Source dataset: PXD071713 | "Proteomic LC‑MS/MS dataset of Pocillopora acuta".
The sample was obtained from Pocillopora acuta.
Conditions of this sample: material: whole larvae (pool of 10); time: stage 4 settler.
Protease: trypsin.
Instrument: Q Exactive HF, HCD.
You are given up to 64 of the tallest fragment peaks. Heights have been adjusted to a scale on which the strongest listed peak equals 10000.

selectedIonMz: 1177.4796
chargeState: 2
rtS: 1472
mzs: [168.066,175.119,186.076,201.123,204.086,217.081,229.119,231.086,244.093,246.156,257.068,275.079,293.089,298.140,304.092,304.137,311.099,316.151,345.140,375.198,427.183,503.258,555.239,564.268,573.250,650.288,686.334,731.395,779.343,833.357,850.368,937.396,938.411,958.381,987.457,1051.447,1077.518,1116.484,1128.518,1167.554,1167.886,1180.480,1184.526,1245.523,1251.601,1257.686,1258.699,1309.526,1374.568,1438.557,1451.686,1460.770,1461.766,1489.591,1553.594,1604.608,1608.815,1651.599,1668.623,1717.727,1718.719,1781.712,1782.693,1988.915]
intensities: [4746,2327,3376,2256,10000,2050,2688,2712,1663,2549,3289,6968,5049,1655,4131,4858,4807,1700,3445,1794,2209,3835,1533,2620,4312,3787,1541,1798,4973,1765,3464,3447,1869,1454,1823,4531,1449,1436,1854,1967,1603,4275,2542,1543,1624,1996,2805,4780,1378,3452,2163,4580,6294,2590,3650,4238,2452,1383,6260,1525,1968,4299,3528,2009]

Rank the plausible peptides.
{"DLSEQLDDEEENSAEM[Oxidation]QEAR": 0.99}

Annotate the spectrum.
175.119 y1 | 201.123 a2 | 229.119 b2 | 246.156 y2 | 298.140 b3-H2O | 316.151 b3 | 345.140 internal-SEQ | 375.198 y3 | 427.183 b4-H2O | 503.258 y4 | 555.239 b5-H2O | 573.250 b5 | 650.288 y5 | 686.334 b6 | 779.343 y6 | 833.357 y7-NH3 | 850.368 y7 | 937.396 y8 | 1051.447 y9 | 1116.484 y10-CH4SO | 1180.480 y10 | 1245.523 y11-CH4SO | 1309.526 y11 | 1374.568 y12-CH4SO | 1438.557 y12 | 1489.591 y13-CH4SO | 1553.594 y13 | 1651.599 y14-NH3 | 1668.623 y14 | 1781.712 y15